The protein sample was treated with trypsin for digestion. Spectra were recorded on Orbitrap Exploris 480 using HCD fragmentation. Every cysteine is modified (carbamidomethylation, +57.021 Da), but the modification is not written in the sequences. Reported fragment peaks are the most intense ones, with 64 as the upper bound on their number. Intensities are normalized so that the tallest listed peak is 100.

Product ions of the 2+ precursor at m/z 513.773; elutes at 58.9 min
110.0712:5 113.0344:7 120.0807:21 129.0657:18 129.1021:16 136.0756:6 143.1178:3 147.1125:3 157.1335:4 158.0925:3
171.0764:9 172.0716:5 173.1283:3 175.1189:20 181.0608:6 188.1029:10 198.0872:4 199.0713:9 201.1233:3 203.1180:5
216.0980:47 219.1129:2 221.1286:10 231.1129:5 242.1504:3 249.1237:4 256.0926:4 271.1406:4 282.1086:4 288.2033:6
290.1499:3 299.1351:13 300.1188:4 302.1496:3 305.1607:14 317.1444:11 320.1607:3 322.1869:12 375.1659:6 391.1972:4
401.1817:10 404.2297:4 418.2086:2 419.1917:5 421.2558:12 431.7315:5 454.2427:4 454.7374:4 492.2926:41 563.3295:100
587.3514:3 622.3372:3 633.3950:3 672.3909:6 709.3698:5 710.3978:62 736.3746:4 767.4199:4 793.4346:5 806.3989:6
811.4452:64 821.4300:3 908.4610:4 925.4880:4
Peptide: TNTFAAVFR (prob. 0.99)
Elemental formula: C47H71N13O13 | Explained intensity: 75% | Order not shown by the fragments: none
Fragment matches:
y5	563.3295
y7	811.4452
y6	710.3978
b2	216.0980
y4	492.2926
F immonium	120.0807
y1	175.1189
y2-NH3	305.1607
b3-H2O	299.1351
y2	322.1869
y3	421.2558
b3	317.1444
TF-CO internal	221.1286
a2	188.1029
b2-NH3	199.0713
TF-H2O internal	231.1129
y7-H2O	793.4346
TF internal	249.1237
b2-H2O	198.0872
y8-H2O^2	454.2427
y8-NH3	908.4610
b3-NH3	300.1188
TFAA internal	391.1972
y8	925.4880
y8-NH3^2	454.7374
y3-NH3	404.2297
FAA internal	290.1499
AAV internal	242.1504
y1-NH3	158.0925
TFA-H2O internal	302.1496
TFA internal	320.1607
FA internal	219.1129